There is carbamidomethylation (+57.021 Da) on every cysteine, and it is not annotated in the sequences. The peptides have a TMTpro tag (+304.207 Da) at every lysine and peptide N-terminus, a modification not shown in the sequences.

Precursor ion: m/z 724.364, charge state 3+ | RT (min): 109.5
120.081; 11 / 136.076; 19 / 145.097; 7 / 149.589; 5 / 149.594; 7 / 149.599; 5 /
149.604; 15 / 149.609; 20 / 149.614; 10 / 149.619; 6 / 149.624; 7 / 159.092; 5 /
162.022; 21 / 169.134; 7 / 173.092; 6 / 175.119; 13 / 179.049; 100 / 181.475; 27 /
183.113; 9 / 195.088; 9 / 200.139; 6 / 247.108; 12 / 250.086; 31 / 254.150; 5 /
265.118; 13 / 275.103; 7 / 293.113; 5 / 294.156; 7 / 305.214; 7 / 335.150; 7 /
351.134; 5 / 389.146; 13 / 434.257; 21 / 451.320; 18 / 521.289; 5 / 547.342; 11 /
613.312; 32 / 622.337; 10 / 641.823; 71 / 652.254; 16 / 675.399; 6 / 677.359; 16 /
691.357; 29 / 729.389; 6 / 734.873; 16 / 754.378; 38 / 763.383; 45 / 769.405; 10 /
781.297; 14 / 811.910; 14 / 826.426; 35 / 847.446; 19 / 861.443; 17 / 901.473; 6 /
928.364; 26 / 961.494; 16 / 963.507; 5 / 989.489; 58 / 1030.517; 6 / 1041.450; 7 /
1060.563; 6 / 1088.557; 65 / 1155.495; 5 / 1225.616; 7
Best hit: ESTFGYVHGVSGPVVTAC [99%]
Modifications: only the fixed ones
Calculated mass: 2170.0689 Da
Bonds covered: 17 of 17
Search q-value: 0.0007
Explained peaks: 120.081 is immonium F; 136.076 is immonium Y; 145.097 is int TA-CO; 173.092 is int TA; 179.049 is y1; 195.088 is int HG; 250.086 is y2; 254.150 is int GPV; 294.156 is int VHG; 305.214 is cleaved tag; 351.134 is y3; 434.257 is b1; 521.289 is b2; 613.312 is b8++; 622.337 is b3; 641.823 is b9++; 691.357 is b10++; 734.873 is b11++; 754.378 is b12-H2O++; 763.383 is b12++; 769.405 is b4; 811.910 is b13++; 826.426 is b5; 861.443 is b14++; 961.494 is b16++; 989.489 is b6; 1060.563 is a7; 1088.557 is b7; 1225.616 is b8

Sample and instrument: The study's record names Homo sapiens and Mus musculus. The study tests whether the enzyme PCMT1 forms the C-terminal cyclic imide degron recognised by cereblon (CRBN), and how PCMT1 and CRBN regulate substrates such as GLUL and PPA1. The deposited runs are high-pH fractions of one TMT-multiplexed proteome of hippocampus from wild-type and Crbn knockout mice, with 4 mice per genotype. Experimental condition: run type: fraction series; material: hippocampus; tmt channels: wild type and Crbn knockout mice (4 each); fraction: 4. Digest: trypsin. Mass spectrometer Orbitrap Eclipse, fragmentation HCD.